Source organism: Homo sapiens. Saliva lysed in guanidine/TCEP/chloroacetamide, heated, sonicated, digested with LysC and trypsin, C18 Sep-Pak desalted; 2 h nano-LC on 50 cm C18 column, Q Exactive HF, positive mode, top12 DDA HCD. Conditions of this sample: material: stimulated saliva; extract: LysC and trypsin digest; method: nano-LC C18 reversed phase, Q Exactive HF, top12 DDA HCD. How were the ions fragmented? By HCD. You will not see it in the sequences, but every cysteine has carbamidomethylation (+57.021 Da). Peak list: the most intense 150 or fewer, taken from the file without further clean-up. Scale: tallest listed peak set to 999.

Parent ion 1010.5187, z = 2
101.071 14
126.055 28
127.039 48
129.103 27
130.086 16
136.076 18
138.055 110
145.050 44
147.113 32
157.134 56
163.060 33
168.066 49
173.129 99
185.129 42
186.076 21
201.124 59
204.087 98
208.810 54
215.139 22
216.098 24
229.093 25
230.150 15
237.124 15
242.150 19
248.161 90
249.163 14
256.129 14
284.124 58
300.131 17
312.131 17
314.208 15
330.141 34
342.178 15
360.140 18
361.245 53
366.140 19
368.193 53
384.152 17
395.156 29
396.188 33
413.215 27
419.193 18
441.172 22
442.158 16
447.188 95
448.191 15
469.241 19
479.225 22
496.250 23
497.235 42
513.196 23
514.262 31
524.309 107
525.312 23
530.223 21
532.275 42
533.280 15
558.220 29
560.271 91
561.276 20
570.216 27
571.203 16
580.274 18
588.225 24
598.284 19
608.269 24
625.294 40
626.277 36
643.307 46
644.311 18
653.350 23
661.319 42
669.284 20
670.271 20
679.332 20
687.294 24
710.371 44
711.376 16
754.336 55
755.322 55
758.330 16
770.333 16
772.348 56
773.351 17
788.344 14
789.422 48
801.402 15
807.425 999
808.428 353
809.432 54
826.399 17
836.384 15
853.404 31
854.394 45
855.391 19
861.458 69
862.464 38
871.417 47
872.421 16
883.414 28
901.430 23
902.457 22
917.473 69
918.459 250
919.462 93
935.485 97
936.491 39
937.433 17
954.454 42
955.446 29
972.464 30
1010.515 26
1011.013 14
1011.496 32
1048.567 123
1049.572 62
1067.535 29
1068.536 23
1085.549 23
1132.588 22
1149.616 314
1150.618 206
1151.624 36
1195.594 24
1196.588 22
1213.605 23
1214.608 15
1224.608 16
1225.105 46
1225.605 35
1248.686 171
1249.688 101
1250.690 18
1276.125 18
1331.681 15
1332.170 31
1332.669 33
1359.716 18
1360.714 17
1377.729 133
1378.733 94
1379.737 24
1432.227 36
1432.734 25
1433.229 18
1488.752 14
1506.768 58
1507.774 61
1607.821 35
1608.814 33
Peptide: ALGGNTQ(+0.98)EVTLQPGEYITK
ID confidence: firm, 99%
Other possibilities: -
Modified residues: deamidation on Q7
Theoretical neutral mass: 2019.0161 Da
Precursor error: +3.4 ppm
Matched intensity: 75%
Cleavages seen: 16 of 18
Protein match: Pancreatic adenocarcinoma up-regulated factor (ZG16B, Q96DA0)
Location: 67-85
Residues whose order the peaks leave open: A1-L2, G4-N5
Identified fragments: imm. Q = 101.07, y1-H2O = 129.10, y1-NH3 = 130.09, imm. Y = 136.08, y1 = 147.11, a2 = 157.13, int(VT-CO) = 173.13, b2 = 185.13, int(VT) = 201.12, int(TL) = 215.14, int(NT) = 216.10, int(GGN) = 229.09, y2-H2O = 230.15, b3 = 242.15, y2 = 248.16, y2 iso1 = 249.16, int(PGE) = 284.12, int(VTL) = 314.21, int(GGNT) = 330.14, int(LGGN) = 342.18, int(TQ(+0.98)E) = 360.14, y3 = 361.25, b5-NH3 = 396.19, b5 = 413.22, int(PGEY) = 447.19, int(PGEY) iso1 = 448.19, b6-H2O = 496.25, b6-NH3 = 497.24, b6 = 514.26, y4 = 524.31, y4 iso1 = 525.31, int(PGEYI) = 560.27, int(PGEYI) iso1 = 561.28, b7-H2O = 625.29, b7-NH3 = 626.28, b7 = 643.31, b7 iso1 = 644.31, y5 = 653.35, int(PGEYIT) = 661.32, y6 = 710.37, y6 iso1 = 711.38, b8-H2O = 754.34, b8-NH3 = 755.32, b8 = 772.35, b8 iso1 = 773.35, y7-H2O = 789.42, y7 = 807.43, y7 iso1 = 808.43, y7 iso2 = 809.43, b9-H2O = 853.40, b9-NH3 = 854.39, b9-NH3 iso1 = 855.39, b9 = 871.42, b9 iso1 = 872.42, y8-H2O = 917.47, y17 2+ = 918.46, y8 = 935.49, y8 iso1 = 936.49, b10-H2O = 954.45, b10 = 972.46, p 2+ = 1010.52, p 2+ iso1 = 1011.01, y9 = 1048.57, y9 iso1 = 1049.57, b11-H2O = 1067.54, b11-H2O iso1 = 1068.54, b11 = 1085.55, y10-NH3 = 1132.59, y10 = 1149.62, y10 iso1 = 1150.62, y10 iso2 = 1151.62, b12-H2O = 1195.59, b12-H2O iso1 = 1196.59, b12 = 1213.61, b12 iso1 = 1214.61, y11 = 1248.69, y11 iso1 = 1249.69, y11 iso2 = 1250.69, y12-H2O = 1359.72, y12-H2O iso1 = 1360.71, y12 = 1377.73, y12 iso1 = 1378.73, y12 iso2 = 1379.74, y13-H2O = 1488.75, y13 = 1506.77, y13 iso1 = 1507.77, y14 = 1607.82, y14 iso1 = 1608.81